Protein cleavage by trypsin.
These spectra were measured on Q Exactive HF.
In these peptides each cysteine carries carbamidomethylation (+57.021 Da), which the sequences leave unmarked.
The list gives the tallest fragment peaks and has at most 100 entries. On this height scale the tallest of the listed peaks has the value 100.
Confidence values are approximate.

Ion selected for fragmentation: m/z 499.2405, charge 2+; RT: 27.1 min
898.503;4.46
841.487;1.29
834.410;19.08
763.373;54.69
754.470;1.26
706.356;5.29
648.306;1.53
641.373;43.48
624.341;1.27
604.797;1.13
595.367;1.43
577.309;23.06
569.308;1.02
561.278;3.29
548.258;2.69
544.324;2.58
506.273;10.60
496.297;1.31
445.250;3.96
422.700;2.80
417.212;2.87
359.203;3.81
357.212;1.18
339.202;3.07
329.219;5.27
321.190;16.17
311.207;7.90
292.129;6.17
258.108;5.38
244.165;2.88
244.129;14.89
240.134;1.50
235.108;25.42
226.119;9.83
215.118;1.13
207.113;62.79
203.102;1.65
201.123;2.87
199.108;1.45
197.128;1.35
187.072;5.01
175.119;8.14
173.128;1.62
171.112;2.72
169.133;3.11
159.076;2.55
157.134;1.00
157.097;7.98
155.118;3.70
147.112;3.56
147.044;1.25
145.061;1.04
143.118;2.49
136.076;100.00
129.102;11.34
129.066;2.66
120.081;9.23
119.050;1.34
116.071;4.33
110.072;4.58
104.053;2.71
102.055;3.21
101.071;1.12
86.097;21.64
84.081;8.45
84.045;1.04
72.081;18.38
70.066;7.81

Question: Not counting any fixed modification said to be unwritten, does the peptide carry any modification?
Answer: No, nothing to report.

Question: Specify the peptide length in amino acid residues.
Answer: It contains 9 residues.

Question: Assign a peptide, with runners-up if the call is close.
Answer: {"YAGEAFRSP": 0.99}

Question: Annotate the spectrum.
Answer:
* 70.066 = imm(P)
* 84.045 = imm(E-18)
* 101.071 = internal AG-28
* 102.055 = imm(E)
* 116.071 = y1
* 120.081 = imm(F)
* 129.066 = internal AG
* 136.076 = imm(Y)
* 159.076 = internal GE-28
* 187.072 = internal GE
* 203.102 = y2
* 207.113 = a2
* 235.108 = b2
* 258.108 = internal AGE
* 292.129 = b3
* 359.203 = y3
* 506.273 = y4
* 577.309 = y5
* 706.356 = y6
* 763.373 = y7
* 834.410 = y8

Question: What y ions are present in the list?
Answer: y1, y2, y3, y4, y5, y6, y7 and y8.